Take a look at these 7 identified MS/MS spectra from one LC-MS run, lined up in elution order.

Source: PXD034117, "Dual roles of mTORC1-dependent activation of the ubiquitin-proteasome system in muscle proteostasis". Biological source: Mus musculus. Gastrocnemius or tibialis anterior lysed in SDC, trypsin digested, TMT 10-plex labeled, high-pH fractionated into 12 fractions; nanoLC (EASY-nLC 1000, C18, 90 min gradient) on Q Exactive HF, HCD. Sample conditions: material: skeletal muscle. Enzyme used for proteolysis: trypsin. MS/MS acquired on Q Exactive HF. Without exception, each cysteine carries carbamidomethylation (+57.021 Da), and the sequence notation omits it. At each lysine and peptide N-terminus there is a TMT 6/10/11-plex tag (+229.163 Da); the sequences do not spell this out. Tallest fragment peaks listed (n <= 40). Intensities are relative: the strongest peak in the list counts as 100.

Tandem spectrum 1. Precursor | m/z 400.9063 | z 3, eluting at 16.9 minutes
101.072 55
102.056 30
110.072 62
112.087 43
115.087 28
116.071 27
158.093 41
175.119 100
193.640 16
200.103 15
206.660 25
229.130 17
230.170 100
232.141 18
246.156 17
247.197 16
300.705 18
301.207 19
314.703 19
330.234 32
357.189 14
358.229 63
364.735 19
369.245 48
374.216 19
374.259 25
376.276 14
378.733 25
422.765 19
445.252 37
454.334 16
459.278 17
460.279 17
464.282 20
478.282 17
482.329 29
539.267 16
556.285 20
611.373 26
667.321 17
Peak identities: 175.119 is y(1) +R | 246.156 is y(2) +A | 374.216 is y(3) +Q | 445.252 is y(4) +A | 193.640 is b(1)^2 +R | 314.703 is b(3)^2 +LE | 378.733 is b(4)^2 +Q | 478.282 is b(6)^2 +AQ | 158.093 is y(1)-NH3 | 229.130 is y(2)-NH3 | 357.189 is y(3)-NH3 | 556.285 is y(5)-NH3 | 482.329 is b(2)-NH3 | 611.373 is b(3)-NH3 | 101.072 is immonium Q | 102.056 is immonium E | 112.087 is immonium R-NH3 | 230.170 is whole tag
What it could be:
#1 RLEQAQAR - high, 99%
Elemental formula: C47[13C]4H90N17[15N]O15
Share of listed intensity explained: 53%
Cleavages seen: 6 of 7
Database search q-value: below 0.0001
Organism: Mus musculus
Order taken from the database: L2-E3

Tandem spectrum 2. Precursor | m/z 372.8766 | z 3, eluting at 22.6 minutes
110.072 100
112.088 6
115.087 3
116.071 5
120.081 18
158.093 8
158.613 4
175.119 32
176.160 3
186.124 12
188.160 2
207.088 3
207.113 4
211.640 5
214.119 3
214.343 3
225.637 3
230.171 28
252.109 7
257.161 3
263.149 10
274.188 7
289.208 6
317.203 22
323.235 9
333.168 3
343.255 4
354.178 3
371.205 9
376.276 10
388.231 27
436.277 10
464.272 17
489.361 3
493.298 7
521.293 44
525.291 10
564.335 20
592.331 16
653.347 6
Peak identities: 175.119 is y(1) +R | 274.188 is y(2) +V | 388.231 is y(3) +N | 525.291 is y(4) +H | 263.149 is y(4)^2 | 653.347 is y(6) +GA | 317.203 is b(1) +S | 464.272 is b(2) +F | 521.293 is b(3) +G | 592.331 is b(4) +A | 158.093 is y(1)-NH3 | 257.161 is y(2)-NH3 | 371.205 is y(3)-NH3 | 289.208 is a(1) | 436.277 is a(2) | 493.298 is a(3) | 564.335 is a(4) | 186.124 is NV-CO internal | 214.119 is NV internal | 252.109 is HN internal | 110.072 is immonium H | 112.088 is immonium R-NH3 | 120.081 is immonium F | 230.171 is whole tag
What it could be:
#1 SFGAHNVR - high, 99%
Elemental formula: C46[13C]4H78N15[15N]O13
Share of listed intensity explained: 87%
Cleavages seen: 7 of 7
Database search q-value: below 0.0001
Organism: Mus musculus
Order taken from the database: none

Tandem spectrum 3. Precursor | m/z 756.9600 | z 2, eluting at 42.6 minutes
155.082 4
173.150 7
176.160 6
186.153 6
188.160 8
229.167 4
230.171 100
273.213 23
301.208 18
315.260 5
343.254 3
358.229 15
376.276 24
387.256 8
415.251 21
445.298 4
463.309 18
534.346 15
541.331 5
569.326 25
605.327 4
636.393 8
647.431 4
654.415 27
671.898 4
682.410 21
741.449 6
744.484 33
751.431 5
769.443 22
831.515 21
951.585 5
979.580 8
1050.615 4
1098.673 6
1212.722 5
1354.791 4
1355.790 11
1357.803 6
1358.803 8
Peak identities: 376.276 is y(1) +K | 463.309 is y(2) +S | 534.346 is y(3) +A | 647.431 is y(4) +L | 744.484 is y(5) +P | 831.515 is y(6) +S | 1098.673 is y(9) +PGI | 1212.722 is y(11) +GG | 301.208 is b(1) +A | 358.229 is b(2) +G | 415.251 is b(3) +G | 569.326 is b(5) +PG | 682.410 is b(6) +I | 769.443 is b(7) +S | 979.580 is b(9) +PL | 1050.615 is b(10) +A | 445.298 is y(2)-H2O | 541.331 is y(9)-NH3^2 | 751.431 is b(7)-H2O | 273.213 is a(1) | 387.256 is a(3) | 654.415 is a(6) | 741.449 is a(7) | 951.585 is a(9) | 155.082 is GP internal | 230.171 is whole tag
What it could be:
#1 AGGPGISPLASK - fairly high, 90%
Elemental formula: C62[13C]8H119N15[15N]2O19
Share of listed intensity explained: 84%
Cleavages seen: 10 of 11
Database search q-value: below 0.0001
Organism: Mus musculus
Order taken from the database: P4-G5

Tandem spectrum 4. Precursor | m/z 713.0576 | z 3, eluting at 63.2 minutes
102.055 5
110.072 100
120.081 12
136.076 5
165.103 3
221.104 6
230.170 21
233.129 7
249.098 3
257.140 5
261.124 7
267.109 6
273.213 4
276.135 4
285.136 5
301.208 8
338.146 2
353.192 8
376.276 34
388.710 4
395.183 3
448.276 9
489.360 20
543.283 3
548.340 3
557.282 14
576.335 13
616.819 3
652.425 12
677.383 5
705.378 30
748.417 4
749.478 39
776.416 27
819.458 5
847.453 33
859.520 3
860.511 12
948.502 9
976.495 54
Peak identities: 376.276 is y(1) +K | 489.360 is y(2) +I | 652.425 is y(3) +Y | 749.478 is y(4) +P | 301.208 is b(1) +A | 448.276 is b(2) +F | 576.335 is b(3) +Q | 705.378 is b(4) +E | 776.416 is b(5) +A | 847.453 is b(6) +A | 976.495 is b(7) +E | 557.282 is b(8)^2 +H | 860.511 is y(5)-NH3 | 273.213 is a(1) | 548.340 is a(3) | 677.383 is a(4) | 748.417 is a(5) | 819.458 is a(6) | 948.502 is a(7) | 233.129 is PY-CO internal | 249.098 is EH-H2O internal | 257.140 is HF-CO internal | 261.124 is PY internal | 267.109 is EH internal | 276.135 is FQ internal | 285.136 is HF internal | 338.146 is AEH internal | 102.055 is immonium E | 110.072 is immonium H | 120.081 is immonium F | 136.076 is immonium Y | 230.170 is whole tag
What it could be:
#1 AFQEAAEHFQPYIK - high, 99%
Elemental formula: C95[13C]8H151N21[15N]2O26
Share of listed intensity explained: 94%
Cleavages seen: 12 of 13
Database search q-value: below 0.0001
Organism: Mus musculus
Order taken from the database: F9-Q10

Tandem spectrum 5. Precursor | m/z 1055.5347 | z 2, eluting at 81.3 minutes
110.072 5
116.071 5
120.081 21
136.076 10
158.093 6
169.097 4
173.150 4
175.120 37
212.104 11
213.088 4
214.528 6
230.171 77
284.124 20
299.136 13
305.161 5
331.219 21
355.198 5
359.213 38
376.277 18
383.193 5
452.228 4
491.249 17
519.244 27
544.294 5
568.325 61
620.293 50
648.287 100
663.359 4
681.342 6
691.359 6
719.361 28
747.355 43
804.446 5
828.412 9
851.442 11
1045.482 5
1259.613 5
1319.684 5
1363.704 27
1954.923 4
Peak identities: 175.120 is y(1) +R | 568.325 is y(4) +VFF | 851.442 is y(7) +PAD | 1363.704 is y(12) | 359.213 is b(1) +E | 519.244 is b(2) +C | 648.287 is b(3) +E | 747.355 is b(4) +V | 1045.482 is b(7) +PNS | 1259.613 is b(9) +LT | 158.093 is y(1)-NH3 | 305.161 is y(2)-NH3 | 452.228 is y(3)-NH3 | 331.219 is a(1) | 491.249 is a(2) | 620.293 is a(3) | 719.361 is a(4) | 169.097 is PA internal | 212.104 is PN internal | 284.124 is PAD internal | 299.136 is PNS internal | 383.193 is PADV internal | 120.081 is immonium F | 230.171 is whole tag
What it could be:
#1 ECEVPNSLTPADVFFR - high, 99%
Elemental formula: C91[13C]4H145N22[15N]O29S
Share of listed intensity explained: 86%
Cleavages seen: 8 of 15
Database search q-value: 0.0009
Organism: Mus musculus
Order taken from the database: P5-S7, L8-T9, P10-D12, V13-F15

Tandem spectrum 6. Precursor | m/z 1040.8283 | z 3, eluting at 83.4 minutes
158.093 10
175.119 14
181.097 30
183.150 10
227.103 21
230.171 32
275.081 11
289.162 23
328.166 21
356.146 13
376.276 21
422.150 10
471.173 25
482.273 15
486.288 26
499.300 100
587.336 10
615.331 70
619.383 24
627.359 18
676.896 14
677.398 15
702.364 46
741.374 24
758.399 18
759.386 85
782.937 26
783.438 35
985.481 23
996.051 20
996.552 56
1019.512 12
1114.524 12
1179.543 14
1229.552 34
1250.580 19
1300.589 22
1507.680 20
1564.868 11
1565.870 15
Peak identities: 175.119 is y(1) +R | 289.162 is y(3) +GG | 499.300 is y(5) +PL | 627.359 is y(6) +Q | 758.399 is y(7) +M | 1019.512 is y(9) +NF | 1179.543 is y(10) +C | 1250.580 is y(11) +A | 1507.680 is y(14) +GAE | 486.288 is b(4) | 615.331 is b(5) +E | 702.364 is b(6) +S | 759.386 is b(7) +G | 985.481 is b(9) +PE | 1114.524 is b(10) +E | 1229.552 is b(11) +D | 1300.589 is b(12) +A | 158.093 is y(1)-NH3 | 482.273 is y(5)-NH3 | 741.374 is b(7)-H2O | 587.336 is a(5) | 227.103 is PE internal | 275.081 is CN internal | 356.146 is PEE internal | 422.150 is CNF internal | 471.173 is PEED internal | 230.171 is whole tag
What it could be:
#1 AGGAESGPEEDALSLGAEACNFMQPLGGR - high, 99%
Elemental formula: C127[13C]4H207N36[15N]O47S2
Share of listed intensity explained: 71%
Cleavages seen: 17 of 28
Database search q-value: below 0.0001
Organism: Mus musculus
Order taken from the database: A1-A4, P8-E9, L13-L15, G16-E18, N21-F22, P25-L26

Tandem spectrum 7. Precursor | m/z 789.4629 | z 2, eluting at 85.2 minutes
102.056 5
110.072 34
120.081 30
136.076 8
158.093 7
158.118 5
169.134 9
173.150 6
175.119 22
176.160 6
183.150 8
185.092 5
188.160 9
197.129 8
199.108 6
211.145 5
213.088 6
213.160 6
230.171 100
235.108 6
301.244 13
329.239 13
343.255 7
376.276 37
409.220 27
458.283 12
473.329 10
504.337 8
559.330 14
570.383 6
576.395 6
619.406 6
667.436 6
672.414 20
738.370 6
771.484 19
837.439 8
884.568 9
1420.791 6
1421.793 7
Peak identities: 175.119 is y(1) +R | 409.220 is y(3) +FS | 329.239 is b(1) +V | 458.283 is b(2) +E | 559.330 is b(3) +T | 672.414 is b(4) +L | 771.484 is b(5) +V | 884.568 is b(6) +L | 158.093 is y(1)-NH3 | 301.244 is a(1) | 102.056 is immonium E | 120.081 is immonium F | 230.171 is whole tag
What it could be:
#1 VETLVLVADFSR - high, 99%
Elemental formula: C69[13C]4H121N16[15N]O21
Share of listed intensity explained: 55%
Cleavages seen: 8 of 11
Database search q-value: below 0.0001
Organism: Mus musculus
Order taken from the database: V7-D9, F10-S11